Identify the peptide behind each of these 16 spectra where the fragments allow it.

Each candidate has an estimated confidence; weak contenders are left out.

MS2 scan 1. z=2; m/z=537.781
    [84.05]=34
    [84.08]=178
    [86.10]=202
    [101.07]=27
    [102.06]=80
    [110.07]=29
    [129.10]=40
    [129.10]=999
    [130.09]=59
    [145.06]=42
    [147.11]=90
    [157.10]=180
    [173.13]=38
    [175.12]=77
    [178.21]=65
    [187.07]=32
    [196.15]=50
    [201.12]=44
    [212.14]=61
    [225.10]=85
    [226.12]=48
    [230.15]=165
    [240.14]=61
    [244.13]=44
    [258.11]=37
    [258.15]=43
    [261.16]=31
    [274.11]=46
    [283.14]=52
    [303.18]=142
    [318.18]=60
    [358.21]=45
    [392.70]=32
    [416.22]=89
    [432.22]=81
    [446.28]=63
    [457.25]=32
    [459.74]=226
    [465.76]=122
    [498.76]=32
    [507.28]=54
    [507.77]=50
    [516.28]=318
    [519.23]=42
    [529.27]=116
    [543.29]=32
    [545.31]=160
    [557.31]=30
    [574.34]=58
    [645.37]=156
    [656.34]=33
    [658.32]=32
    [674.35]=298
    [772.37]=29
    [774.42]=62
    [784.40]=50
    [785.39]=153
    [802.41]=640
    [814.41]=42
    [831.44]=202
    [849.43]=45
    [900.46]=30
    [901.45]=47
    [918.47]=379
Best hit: [+42.0106]-LSGEAQKGNK isolated at M+1 - high
Modified residues: acetylation on the N-terminus
Identified fragments:
m/z 84.05: Imm-E-H2O
m/z 84.08: Imm-K-NH3
m/z 86.10: Imm-L/I
m/z 101.07: Imm-Q
m/z 102.06: Imm-E
m/z 129.10: y1-H2O
m/z 130.09: y1-NH3
m/z 147.11: y1
m/z 244.13: y2-NH3
m/z 258.11: internal GEA
m/z 261.16: y2
m/z 274.11: internal SGE
m/z 318.18: y3
m/z 416.22: y8 2+
m/z 446.28: y4
m/z 457.25: internal EAQK
m/z 459.74: y9 2+
m/z 557.31: y5-NH3
m/z 574.34: y5
m/z 645.37: y6
m/z 774.42: y7
m/z 814.41: y8-NH3
m/z 831.44: y8
m/z 900.46: y9-H2O
m/z 901.45: y9-NH3
m/z 918.47: y9

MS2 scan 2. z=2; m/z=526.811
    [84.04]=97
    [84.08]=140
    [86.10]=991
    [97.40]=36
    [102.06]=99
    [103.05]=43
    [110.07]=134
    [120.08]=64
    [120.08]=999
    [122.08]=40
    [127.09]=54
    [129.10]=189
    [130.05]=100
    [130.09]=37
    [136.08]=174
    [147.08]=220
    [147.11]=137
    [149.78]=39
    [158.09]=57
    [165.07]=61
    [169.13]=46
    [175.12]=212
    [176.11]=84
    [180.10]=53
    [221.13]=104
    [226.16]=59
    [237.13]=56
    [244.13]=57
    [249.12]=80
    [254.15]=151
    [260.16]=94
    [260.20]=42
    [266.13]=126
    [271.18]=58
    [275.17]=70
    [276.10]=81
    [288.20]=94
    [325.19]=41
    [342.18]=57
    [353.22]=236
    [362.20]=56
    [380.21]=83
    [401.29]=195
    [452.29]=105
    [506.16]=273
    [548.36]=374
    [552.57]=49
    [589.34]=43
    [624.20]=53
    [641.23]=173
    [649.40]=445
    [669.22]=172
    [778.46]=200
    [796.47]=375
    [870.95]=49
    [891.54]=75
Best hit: [+42.0106]-TFITFILR - high or [+42.0106]-TIFTFILR - very low
Modified residues: acetylation on the N-terminus
Identified fragments (first sequence):
m/z 86.10: Imm-L/I
m/z 120.08: Imm-F
m/z 158.09: y1-NH3
m/z 175.12: y1
m/z 221.13: internal TF-CO
m/z 249.12: internal TF
m/z 271.18: y2-NH3
m/z 288.20: y2
m/z 362.20: internal FIT
m/z 401.29: y3
m/z 548.36: y4
m/z 649.40: y5
m/z 891.54: y7-H2O

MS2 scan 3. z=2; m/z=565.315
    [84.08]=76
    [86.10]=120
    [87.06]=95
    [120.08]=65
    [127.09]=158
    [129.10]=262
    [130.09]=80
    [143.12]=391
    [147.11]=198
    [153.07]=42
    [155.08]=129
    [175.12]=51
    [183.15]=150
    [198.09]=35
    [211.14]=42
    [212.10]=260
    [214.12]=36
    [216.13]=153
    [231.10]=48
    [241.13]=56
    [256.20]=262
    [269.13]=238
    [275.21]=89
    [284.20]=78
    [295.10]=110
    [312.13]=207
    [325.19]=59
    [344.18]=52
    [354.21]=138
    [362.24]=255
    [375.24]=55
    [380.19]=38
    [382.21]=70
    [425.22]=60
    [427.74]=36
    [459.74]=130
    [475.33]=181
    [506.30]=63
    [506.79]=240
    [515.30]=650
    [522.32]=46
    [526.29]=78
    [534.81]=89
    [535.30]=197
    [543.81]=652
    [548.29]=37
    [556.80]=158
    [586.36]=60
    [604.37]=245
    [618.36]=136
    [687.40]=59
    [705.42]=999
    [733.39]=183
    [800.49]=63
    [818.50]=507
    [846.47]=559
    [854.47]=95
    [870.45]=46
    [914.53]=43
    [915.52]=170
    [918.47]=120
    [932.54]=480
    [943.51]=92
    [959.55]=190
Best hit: [+42.0106]-GPNLTEISKK isolated at M+1 - very high
Modified residues: acetylation on the N-terminus
Identified fragments:
m/z 84.08: Imm-K-NH3
m/z 86.10: Imm-L/I
m/z 87.06: Imm-N
m/z 129.10: y1-H2O
m/z 130.09: y1-NH3
m/z 147.11: y1
m/z 212.10: internal PN
m/z 216.13: internal SK
m/z 231.10: internal TE
m/z 275.21: y2
m/z 325.19: internal PNL
m/z 344.18: internal LTE
m/z 362.24: y3
m/z 475.33: y4
m/z 506.30: y9-H2O 2+
m/z 506.79: y9-NH3 2+
m/z 515.30: y9 2+
m/z 586.36: y5-H2O
m/z 604.37: y5
m/z 687.40: y6-H2O
m/z 705.42: y6
m/z 800.49: y7-H2O
m/z 818.50: y7
m/z 914.53: y8-H2O
m/z 915.52: y8-NH3
m/z 932.54: y8

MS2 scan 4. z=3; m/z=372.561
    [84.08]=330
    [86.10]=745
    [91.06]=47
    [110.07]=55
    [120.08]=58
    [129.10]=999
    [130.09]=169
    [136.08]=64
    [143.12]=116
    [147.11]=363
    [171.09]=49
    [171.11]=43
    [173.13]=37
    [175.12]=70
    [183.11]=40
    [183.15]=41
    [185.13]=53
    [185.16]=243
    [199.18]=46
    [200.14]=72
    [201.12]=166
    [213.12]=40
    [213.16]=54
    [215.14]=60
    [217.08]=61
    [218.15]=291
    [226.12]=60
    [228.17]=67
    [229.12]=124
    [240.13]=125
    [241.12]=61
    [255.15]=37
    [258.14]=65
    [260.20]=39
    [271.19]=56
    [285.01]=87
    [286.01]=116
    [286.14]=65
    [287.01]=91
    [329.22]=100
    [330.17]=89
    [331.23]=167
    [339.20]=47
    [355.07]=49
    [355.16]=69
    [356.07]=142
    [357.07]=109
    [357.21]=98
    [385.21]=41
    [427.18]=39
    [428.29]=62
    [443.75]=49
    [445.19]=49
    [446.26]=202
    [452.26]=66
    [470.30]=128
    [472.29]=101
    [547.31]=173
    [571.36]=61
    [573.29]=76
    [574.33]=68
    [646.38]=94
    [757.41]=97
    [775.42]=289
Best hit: VITDLKN[+0.9840]IAK - very high
Modified residues: deamidation on N7
Identified fragments:
m/z 84.08: Imm-K-NH3
m/z 86.10: Imm-L/I
m/z 129.10: y1-H2O
m/z 130.09: y1-NH3
m/z 147.11: y1
m/z 185.16: a2
m/z 200.14: y2-H2O
m/z 201.12: y2-NH3
m/z 213.16: b2
m/z 218.15: y2
m/z 330.17: internal ITD
m/z 331.23: y3
m/z 357.21: internal DLK
m/z 443.75: y8-NH3 2+
m/z 446.26: y4
m/z 452.26: y8 2+
m/z 470.30: internal LKN[+0.9840]I

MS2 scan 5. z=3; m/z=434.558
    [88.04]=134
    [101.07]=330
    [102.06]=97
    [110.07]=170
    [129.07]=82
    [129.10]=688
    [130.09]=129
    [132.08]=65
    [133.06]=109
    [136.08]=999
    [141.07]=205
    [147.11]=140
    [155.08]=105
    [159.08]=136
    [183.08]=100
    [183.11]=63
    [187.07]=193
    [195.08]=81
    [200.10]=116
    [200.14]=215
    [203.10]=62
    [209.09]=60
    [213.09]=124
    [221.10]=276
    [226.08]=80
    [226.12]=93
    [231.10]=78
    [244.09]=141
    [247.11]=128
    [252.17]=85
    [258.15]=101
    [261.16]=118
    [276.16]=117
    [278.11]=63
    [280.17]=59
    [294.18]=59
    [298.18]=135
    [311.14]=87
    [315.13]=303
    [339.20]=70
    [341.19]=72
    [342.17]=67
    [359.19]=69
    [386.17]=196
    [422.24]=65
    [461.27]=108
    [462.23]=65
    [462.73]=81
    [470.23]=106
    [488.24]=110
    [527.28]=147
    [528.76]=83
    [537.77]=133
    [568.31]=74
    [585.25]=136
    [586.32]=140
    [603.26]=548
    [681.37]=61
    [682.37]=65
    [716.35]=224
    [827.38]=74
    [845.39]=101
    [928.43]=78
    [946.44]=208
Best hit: [+42.0106]-TSIIELDNQLN - very high
Modified residues: acetylation on the N-terminus
Identified fragments:
m/z 88.04: Imm-D
m/z 101.07: Imm-Q
m/z 102.06: Imm-E
m/z 133.06: y1
m/z 203.10: a2
m/z 213.09: b2-H2O
m/z 231.10: b2
m/z 470.23: y4-H2O
m/z 488.24: y4
m/z 568.31: b5-H2O
m/z 585.25: y5-H2O
m/z 586.32: b5
m/z 603.26: y5
m/z 681.37: b6-H2O
m/z 716.35: y6
m/z 827.38: y7-H2O
m/z 845.39: y7
m/z 928.43: b8

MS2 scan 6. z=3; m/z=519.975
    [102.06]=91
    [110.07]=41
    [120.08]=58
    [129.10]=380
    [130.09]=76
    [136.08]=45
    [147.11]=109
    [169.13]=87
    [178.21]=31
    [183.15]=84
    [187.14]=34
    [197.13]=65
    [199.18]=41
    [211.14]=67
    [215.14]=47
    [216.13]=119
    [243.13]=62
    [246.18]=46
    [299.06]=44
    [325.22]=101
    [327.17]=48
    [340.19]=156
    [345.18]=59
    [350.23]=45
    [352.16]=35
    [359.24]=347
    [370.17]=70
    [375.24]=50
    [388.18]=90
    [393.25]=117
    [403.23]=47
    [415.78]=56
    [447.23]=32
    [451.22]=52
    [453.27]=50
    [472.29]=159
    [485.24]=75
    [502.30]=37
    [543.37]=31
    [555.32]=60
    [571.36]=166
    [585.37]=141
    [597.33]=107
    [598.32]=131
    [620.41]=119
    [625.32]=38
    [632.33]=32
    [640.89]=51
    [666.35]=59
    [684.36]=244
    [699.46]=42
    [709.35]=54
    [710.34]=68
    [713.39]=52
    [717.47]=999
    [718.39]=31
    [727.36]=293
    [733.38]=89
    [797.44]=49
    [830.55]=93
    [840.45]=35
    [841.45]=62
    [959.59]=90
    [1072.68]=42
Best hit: [+42.0106]-SKEPLEIPVKFVK isolated at M+2 - very high
Modified residues: acetylation on the N-terminus
Identified fragments:
m/z 102.06: a1
m/z 120.08: Imm-F
m/z 129.10: y1-H2O
m/z 130.09: y1-NH3
m/z 147.11: y1
m/z 183.15: internal PL-CO
m/z 197.13: y3 2+
m/z 211.14: internal PL
m/z 215.14: internal LE-CO
m/z 243.13: internal LE
m/z 246.18: y2
m/z 325.22: internal PVK
m/z 340.19: internal EPL
m/z 359.24: y6 2+
m/z 375.24: y3-H2O
m/z 393.25: y3
m/z 415.78: y7 2+
m/z 453.27: internal PLEI
m/z 472.29: internal PVKF
m/z 571.36: internal PVKFV
m/z 585.37: y10 2+
m/z 597.33: b5
m/z 598.32: b5 M+1
m/z 620.41: y5
m/z 640.89: y11-H2O 2+
m/z 717.47: y6
m/z 830.55: y7
m/z 959.59: y8
m/z 1072.68: y9

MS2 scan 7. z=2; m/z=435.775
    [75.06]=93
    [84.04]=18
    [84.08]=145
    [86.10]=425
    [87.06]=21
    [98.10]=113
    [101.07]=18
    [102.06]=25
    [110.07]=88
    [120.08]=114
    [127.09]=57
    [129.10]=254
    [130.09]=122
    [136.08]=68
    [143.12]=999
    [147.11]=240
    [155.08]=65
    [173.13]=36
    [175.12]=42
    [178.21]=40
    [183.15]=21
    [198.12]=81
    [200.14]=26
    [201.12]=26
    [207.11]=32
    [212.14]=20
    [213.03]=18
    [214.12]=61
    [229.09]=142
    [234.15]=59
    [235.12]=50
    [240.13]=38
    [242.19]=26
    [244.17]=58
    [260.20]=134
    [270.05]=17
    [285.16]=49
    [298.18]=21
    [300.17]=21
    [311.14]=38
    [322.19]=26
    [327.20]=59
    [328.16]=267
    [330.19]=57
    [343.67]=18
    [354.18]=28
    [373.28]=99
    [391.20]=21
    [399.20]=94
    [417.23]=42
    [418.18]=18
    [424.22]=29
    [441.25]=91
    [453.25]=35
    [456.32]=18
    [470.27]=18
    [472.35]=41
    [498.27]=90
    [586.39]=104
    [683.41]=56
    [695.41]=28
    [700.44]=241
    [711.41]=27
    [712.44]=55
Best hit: [+42.0106]-KNNVLLK - very high
Modified residues: acetylation on the N-terminus
Identified fragments:
m/z 84.08: Imm-K-NH3
m/z 86.10: Imm-L/I
m/z 87.06: Imm-N
m/z 129.10: y1-H2O
m/z 130.09: y1-NH3
m/z 143.12: a1
m/z 147.11: y1
m/z 214.12: internal NV
m/z 229.09: internal NN
m/z 242.19: y2-H2O
m/z 260.20: y2
m/z 285.16: b2
m/z 327.20: internal NVL
m/z 328.16: internal NNV
m/z 373.28: y3
m/z 399.20: b3
m/z 441.25: internal NNVL
m/z 470.27: a4
m/z 472.35: y4
m/z 498.27: b4
m/z 586.39: y5
m/z 683.41: y6-NH3
m/z 700.44: y6

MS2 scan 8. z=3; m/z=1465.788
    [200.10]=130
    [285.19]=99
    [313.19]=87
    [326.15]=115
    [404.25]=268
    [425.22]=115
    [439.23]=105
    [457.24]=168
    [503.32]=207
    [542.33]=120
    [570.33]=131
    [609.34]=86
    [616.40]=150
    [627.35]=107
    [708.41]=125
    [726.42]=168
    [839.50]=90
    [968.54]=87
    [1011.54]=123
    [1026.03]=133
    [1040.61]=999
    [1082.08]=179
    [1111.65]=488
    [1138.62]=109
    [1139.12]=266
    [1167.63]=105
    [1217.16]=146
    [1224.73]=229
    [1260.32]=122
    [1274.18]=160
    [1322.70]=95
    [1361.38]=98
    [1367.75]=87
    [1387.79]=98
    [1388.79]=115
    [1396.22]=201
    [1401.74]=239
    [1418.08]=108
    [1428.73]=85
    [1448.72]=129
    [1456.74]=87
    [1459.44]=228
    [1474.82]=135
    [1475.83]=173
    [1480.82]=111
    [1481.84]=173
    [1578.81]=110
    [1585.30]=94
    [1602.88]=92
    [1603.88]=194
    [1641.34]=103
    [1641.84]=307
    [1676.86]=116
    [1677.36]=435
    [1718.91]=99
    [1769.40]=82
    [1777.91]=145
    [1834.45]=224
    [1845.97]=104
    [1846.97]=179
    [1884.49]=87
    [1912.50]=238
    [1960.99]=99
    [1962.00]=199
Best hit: not identified

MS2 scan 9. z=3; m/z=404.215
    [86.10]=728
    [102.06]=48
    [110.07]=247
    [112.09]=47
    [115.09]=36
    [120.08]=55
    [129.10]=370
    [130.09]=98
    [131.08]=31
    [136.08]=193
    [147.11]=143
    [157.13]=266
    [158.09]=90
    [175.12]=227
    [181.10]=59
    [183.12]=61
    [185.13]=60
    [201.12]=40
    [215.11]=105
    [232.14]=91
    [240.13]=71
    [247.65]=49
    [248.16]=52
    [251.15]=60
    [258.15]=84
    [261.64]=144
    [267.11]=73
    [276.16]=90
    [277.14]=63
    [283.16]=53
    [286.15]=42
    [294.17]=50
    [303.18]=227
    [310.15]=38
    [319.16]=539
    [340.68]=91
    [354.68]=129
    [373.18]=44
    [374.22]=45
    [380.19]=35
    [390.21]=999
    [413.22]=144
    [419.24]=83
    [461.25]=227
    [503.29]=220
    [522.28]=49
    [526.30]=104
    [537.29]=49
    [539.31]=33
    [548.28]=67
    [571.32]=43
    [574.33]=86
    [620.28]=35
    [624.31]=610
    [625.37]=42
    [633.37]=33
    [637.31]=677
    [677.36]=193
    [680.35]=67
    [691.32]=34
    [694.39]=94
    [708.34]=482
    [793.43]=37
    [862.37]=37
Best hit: no peptide assigned

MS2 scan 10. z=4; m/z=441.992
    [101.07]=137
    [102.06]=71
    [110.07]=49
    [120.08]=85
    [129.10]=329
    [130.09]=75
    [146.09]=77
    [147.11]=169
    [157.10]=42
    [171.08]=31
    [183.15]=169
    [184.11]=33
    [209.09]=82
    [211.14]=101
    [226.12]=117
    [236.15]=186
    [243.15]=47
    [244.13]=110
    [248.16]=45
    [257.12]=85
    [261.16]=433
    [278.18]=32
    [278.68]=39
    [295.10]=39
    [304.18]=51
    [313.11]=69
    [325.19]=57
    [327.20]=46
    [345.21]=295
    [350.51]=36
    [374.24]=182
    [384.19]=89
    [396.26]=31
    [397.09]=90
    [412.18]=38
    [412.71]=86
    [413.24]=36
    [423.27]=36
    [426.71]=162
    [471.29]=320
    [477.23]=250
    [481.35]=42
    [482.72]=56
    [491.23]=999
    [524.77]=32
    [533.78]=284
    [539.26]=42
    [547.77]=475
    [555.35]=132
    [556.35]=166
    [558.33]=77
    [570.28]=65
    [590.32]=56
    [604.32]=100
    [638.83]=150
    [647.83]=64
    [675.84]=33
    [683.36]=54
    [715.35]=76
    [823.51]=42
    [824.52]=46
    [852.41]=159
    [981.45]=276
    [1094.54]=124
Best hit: [-18.0106]-ESNVFRHEIISPINK - very high
Modified residues: cyclisation to pyroglutamate on the N-terminus
Identified fragments:
m/z 102.06: Imm-E
m/z 110.07: Imm-H
m/z 120.08: Imm-F
m/z 129.10: y1-H2O
m/z 130.09: y1-NH3
m/z 147.11: y1
m/z 171.08: a2
m/z 183.15: internal PI-CO
m/z 211.14: internal PI
m/z 236.15: y4 2+
m/z 243.15: y2-H2O
m/z 244.13: y2-NH3
m/z 261.16: y2
m/z 295.10: b3-H2O
m/z 304.18: internal FR
m/z 313.11: b3
m/z 325.19: internal PIN
m/z 374.24: y3
m/z 384.19: a4
m/z 412.18: b4
m/z 426.71: b7 2+
m/z 471.29: y4
m/z 482.72: b8-NH3 2+
m/z 491.23: b8 2+
m/z 539.26: b9-NH3 2+
m/z 547.77: b9 2+
m/z 558.33: y5
m/z 570.28: internal FRHE
m/z 604.32: b10 2+
m/z 638.83: b11-H2O 2+
m/z 647.83: b11 2+
m/z 715.35: b6
m/z 852.41: b7
m/z 981.45: b8
m/z 1094.54: b9

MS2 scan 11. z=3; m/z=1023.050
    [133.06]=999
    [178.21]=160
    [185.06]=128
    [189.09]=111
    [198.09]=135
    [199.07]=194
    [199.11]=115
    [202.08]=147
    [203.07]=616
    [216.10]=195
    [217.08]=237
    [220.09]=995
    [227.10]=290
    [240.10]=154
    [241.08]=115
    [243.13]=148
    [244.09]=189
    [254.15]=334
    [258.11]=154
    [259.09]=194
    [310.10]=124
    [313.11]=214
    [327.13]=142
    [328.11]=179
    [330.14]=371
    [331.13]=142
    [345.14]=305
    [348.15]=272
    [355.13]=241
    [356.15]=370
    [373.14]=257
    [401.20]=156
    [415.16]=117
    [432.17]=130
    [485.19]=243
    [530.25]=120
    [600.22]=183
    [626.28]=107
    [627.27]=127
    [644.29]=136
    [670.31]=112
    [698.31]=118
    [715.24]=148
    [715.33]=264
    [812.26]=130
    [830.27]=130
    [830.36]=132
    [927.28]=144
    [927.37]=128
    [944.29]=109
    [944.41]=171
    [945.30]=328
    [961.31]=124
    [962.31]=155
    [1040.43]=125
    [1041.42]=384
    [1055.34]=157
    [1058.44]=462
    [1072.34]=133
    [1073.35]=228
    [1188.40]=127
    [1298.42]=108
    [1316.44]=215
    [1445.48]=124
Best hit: unknown

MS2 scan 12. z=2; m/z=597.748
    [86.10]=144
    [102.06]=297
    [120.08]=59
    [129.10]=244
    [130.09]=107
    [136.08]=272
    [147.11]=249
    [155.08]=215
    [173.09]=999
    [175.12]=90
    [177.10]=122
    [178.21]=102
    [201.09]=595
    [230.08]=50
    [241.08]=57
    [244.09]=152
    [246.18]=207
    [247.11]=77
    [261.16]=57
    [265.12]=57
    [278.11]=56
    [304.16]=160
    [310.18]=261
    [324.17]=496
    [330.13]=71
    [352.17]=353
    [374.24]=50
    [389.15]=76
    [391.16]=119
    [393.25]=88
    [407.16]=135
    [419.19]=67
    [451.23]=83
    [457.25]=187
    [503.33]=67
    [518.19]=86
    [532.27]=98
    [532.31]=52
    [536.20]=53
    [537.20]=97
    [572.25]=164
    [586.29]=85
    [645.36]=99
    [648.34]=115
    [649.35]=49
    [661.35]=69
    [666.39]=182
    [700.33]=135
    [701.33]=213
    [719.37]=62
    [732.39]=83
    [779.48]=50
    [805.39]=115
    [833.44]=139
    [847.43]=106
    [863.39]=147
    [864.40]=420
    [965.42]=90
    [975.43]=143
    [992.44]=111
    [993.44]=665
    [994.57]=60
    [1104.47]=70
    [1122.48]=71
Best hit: no reliable match

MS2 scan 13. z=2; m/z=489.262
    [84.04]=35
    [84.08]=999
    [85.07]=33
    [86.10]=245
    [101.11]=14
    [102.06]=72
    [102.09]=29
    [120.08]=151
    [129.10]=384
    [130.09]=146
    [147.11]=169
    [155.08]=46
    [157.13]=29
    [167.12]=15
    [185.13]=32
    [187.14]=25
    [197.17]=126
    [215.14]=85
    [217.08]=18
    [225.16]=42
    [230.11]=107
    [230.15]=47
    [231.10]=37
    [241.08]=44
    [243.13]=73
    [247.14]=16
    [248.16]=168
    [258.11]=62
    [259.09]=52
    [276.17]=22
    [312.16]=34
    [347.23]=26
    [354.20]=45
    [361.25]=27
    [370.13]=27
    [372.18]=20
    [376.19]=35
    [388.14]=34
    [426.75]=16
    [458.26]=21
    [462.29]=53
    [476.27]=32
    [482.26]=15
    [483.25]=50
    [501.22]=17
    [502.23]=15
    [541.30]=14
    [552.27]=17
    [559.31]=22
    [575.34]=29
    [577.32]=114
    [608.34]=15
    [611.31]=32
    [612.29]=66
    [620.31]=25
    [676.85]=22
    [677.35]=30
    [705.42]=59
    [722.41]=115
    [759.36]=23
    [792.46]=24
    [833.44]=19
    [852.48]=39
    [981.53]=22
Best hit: TIN[+0.9840]TADIKT - high
Modified residues: deamidation on N3
Identified fragments:
m/z 84.08: Imm-K-NH3
m/z 86.10: Imm-L/I
m/z 101.11: Imm-K
m/z 102.06: y1-H2O
m/z 187.14: a2
m/z 215.14: b2
m/z 230.15: y2-H2O
m/z 248.16: y2
m/z 312.16: b3-H2O
m/z 361.25: y3
m/z 458.26: y4-H2O
m/z 476.27: y4

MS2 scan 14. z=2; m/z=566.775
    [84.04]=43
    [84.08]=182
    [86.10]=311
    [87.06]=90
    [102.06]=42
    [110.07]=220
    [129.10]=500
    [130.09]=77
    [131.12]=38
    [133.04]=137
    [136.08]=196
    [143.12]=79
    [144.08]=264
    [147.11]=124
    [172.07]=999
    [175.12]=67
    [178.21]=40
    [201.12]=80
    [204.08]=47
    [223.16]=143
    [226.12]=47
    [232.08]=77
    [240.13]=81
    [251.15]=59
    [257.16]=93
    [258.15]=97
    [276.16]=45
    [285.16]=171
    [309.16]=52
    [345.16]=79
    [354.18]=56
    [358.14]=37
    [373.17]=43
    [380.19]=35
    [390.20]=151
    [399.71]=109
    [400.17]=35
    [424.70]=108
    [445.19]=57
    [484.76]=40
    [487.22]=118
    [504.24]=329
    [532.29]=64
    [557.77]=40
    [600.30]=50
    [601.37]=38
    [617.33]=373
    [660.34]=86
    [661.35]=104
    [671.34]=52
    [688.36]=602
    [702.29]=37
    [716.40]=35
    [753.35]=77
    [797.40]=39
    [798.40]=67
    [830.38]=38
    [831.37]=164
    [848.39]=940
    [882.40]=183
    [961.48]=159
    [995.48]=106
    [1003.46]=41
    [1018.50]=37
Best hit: [+42.0106]-ELN[+0.9840]RPN[+0.9840]MSK - high
Modified residues: acetylation on the N-terminus, deamidation on N3 and deamidation on N6
Identified fragments:
m/z 84.04: Imm-E-H2O
m/z 84.08: Imm-K-NH3
m/z 86.10: Imm-L/I
m/z 102.06: Imm-E
m/z 129.10: y1-H2O
m/z 130.09: y1-NH3
m/z 147.11: y1
m/z 424.70: y7 2+
m/z 830.38: y7-H2O
m/z 831.37: y7-NH3
m/z 848.39: y7
m/z 961.48: y8

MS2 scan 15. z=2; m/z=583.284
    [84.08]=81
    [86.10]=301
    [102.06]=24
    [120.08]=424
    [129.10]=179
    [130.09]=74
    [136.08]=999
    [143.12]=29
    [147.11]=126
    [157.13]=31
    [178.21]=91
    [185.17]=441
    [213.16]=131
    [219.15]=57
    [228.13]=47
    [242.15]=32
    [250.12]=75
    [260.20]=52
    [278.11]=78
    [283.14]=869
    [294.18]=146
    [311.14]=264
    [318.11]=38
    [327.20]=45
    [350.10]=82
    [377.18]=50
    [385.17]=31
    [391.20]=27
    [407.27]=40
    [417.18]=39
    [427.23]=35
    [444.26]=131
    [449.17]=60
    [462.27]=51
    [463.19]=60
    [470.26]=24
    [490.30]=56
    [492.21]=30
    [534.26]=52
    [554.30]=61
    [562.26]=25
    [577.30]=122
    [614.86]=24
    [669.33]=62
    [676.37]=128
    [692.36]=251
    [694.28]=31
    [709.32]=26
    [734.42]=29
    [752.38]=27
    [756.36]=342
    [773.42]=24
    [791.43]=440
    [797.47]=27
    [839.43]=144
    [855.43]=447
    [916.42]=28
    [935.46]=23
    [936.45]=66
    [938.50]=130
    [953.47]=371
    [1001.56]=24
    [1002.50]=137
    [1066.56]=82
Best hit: YFVSDM[+15.9949]IFK - very high
Modified residues: oxidation on M6
Identified fragments:
m/z 84.08: Imm-K-NH3
m/z 86.10: Imm-L/I
m/z 120.08: Imm-F
m/z 129.10: y1-H2O
m/z 130.09: y1-NH3
m/z 136.08: Imm-Y
m/z 147.11: y1
m/z 283.14: a2
m/z 294.18: y2
m/z 311.14: b2
m/z 350.10: internal SDM[+15.9949]
m/z 407.27: y3
m/z 449.17: internal VSDM[+15.9949]
m/z 463.19: internal SDM[+15.9949]I
m/z 490.30: y4-CH4SO
m/z 554.30: y4
m/z 669.33: y5
m/z 692.36: y6-CH4SO
m/z 756.36: y6
m/z 791.43: y7-CH4SO
m/z 855.43: y7
m/z 938.50: y8-CH4SO
m/z 1002.50: y8

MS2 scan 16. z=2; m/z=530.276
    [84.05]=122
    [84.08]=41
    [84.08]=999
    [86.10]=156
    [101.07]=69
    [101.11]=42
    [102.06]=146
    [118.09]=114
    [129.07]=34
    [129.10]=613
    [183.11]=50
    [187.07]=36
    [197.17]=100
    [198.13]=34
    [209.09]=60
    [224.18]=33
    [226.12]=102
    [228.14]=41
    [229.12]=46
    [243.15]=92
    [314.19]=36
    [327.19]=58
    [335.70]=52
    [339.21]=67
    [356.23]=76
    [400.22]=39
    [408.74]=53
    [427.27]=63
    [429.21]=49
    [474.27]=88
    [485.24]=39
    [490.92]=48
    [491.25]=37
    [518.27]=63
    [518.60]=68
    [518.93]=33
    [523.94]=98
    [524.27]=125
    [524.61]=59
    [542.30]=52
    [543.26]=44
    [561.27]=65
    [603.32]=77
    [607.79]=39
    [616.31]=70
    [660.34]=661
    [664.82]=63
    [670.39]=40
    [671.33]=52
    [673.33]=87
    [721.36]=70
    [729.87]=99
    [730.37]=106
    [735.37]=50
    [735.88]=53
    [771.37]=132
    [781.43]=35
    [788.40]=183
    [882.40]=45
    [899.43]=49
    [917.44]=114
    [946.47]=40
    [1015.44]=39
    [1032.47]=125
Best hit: unidentified

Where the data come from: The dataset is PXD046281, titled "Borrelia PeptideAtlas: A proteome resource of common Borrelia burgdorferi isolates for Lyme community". The sample was sourced from Borreliella burgdorferi.